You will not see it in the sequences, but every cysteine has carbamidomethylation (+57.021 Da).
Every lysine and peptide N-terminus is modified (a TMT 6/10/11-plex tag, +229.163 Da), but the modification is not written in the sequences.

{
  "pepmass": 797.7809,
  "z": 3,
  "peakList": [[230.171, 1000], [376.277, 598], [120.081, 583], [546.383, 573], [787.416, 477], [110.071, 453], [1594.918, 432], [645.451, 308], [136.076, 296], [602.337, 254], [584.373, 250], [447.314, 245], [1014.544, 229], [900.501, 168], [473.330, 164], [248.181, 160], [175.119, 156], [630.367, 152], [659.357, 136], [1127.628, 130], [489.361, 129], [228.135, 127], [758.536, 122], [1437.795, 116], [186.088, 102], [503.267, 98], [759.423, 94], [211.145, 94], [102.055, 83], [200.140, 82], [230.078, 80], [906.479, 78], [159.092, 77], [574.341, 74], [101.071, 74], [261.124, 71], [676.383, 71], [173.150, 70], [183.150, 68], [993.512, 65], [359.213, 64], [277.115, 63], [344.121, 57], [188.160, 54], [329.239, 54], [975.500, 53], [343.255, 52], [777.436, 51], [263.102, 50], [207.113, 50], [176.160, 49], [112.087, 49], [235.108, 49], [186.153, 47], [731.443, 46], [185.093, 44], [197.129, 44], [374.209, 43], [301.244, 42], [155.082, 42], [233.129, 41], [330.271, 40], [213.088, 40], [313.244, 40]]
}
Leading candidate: ESGVGQININDNYLVGLK
Conf.: secure, 99%
Formula: C100[13C]8H177N25[15N]2O33; Monoisotopic mass: 2390.3211 Da; Matched intensity: 53%; Bond coverage: 13 of 17; Protein match: KN motif and ankyrin repeat domain-containing protein 1 (KANK1, Q14678); Protein positions: 758-775; Measured neutral mass: 2390.321 Da; Order not shown by the fragments: S2-G3, N10-Y13
Annotation: 376.277 = y1 | 489.361 = y2 | 546.383 = y3 | 645.451 = y4 | 758.536 = y5 | 630.367 = y15³⁺ | 359.213 = b1 | 503.267 = b3 | 602.337 = b4 | 659.357 = b5 | 787.416 = b6 | 900.501 = b7 | 1014.544 = b8 | 1127.628 = b9 | 574.341 = a4 | 759.423 = a6 | 344.121 = internal-NDN | 101.071 = imm(Q) | 102.055 = imm(E) | 136.076 = imm(Y) | 230.171 = intact tag

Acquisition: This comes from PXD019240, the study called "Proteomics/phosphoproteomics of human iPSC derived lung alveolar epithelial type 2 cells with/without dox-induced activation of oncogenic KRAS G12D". The sample comes from Homo sapiens. Sample conditions: strain: iPSC line with NKX2-1 GFP and SFTPC tdTomato reporters; material: iPSC-derived alveolar epithelial type 2 cells; genotype: doxycycline-inducible KRAS G12D in AAVS1; extract: whole proteome; tmt mix: doxycycline vs vehicle. Protease for the digest: trypsin. Which instrument? Q Exactive HF-X. Fragments with a clear isotope pattern were recalculated as singly charged ions.